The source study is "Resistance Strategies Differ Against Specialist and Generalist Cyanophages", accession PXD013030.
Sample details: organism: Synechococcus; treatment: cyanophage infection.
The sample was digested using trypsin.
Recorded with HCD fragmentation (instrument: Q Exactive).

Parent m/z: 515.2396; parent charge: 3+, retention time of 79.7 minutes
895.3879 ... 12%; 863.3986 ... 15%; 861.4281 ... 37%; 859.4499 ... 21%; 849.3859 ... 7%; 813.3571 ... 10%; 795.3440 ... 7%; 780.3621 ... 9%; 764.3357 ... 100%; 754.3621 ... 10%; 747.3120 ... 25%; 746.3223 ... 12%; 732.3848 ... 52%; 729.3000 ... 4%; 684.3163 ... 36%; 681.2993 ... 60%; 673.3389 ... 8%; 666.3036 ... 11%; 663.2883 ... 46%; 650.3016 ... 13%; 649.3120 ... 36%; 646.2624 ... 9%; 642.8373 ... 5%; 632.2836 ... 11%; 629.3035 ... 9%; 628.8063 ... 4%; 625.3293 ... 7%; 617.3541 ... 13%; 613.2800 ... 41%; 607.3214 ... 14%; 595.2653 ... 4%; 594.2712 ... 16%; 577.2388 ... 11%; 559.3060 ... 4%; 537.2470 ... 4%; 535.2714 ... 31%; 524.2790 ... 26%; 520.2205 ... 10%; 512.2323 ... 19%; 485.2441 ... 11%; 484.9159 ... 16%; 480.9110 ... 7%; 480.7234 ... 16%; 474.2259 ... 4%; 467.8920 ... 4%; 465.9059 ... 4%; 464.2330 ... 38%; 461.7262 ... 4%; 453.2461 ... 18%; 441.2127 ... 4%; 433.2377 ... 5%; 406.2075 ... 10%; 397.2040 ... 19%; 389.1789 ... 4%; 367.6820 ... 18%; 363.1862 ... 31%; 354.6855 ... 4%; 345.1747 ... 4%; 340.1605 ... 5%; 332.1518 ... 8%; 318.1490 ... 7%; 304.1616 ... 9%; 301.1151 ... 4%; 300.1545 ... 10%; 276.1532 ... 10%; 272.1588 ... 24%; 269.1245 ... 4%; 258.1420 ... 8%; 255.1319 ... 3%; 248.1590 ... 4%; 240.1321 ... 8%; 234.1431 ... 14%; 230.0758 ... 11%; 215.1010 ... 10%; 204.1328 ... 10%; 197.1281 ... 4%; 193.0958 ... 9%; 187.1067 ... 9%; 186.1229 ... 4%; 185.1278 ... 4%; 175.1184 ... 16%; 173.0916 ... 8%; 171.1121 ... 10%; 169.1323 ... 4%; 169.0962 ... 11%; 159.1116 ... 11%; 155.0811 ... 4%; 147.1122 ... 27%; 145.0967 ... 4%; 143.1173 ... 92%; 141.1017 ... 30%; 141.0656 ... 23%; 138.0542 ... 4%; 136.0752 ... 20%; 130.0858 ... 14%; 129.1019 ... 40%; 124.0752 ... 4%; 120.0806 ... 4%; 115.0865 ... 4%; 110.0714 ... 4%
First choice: (+57.02)-KYGMGSVDNATSEK (75%) / K(+57.02)YGMGSVDNATSEK (15%)
Localization is not certain.
Peak labels for the leading candidate: y7 764.3357, b6 681.2993, b6-H2O 663.2883, y1-H2O 129.1019, y4 464.2330, y6 649.3120, y5 535.2714, y3 363.1862, y1 147.1122, y7-NH3 747.3120, imm. Y 136.0752, b5 594.2712, y8 863.3986, y1-NH3 130.0858, b8 895.3879, y7-H2O 746.3223, b5-NH3 577.2388, y6-NH3 632.2836, b3 406.2075, y2 276.1532, b4-NH3 520.2205, b7 780.3621, b6-H2O++ 332.1518, y2-H2O 258.1420, y3-H2O++ 173.0916, b1 186.1229, b3-NH3 389.1789, b4++ 269.1245, y3-H2O 345.1747, b4 537.2470, int(DNA) 301.1151